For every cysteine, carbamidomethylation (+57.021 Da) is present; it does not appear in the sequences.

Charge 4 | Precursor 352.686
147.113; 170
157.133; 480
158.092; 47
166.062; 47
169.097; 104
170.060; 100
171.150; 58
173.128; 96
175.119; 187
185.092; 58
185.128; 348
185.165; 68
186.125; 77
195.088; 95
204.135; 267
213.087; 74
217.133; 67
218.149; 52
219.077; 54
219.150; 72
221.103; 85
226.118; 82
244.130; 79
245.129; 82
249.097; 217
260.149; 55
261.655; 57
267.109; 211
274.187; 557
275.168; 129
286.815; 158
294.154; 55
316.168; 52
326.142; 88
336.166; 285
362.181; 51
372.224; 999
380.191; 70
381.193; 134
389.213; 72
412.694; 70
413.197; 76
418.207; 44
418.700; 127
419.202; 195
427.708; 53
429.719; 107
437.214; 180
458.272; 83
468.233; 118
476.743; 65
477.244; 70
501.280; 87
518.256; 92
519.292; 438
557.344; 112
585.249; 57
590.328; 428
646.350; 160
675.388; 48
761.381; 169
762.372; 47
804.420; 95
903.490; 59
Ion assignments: 158.092 is y1-NH3+, 175.119 is y1+, 249.097 is b2-H2O+, 267.109 is b2+, 274.187 is y2+, 286.815 is y7+++, 362.181 is b3-H2O+, 380.191 is b3+, 381.193 is y6++, 389.213 is y3+, 419.202 is b4-H2O+, 429.719 is y7++, 437.214 is b4+, 518.256 is y4+, 585.249 is internal PDKED, 646.350 is y5+, 761.381 is y6+, 762.372 is b7+
Ranked matches:
1) EHLGLPDKEDVR (confident, 99%)
Mods: none
Molecular formula: C60H98N18O21
Cleavages seen: 10 of 11
Neutral mass: 1406.715 Da

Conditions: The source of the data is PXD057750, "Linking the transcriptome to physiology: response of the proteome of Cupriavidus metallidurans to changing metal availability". The analysed material came from Cupriavidus metallidurans CH34. Experimental condition: medium: Tris-buffered mineral salt medium with sodium gluconate. For digestion, trypsin was used. The peptide ions were fragmented by HCD; the mass spectrometer was Orbitrap Exploris 480.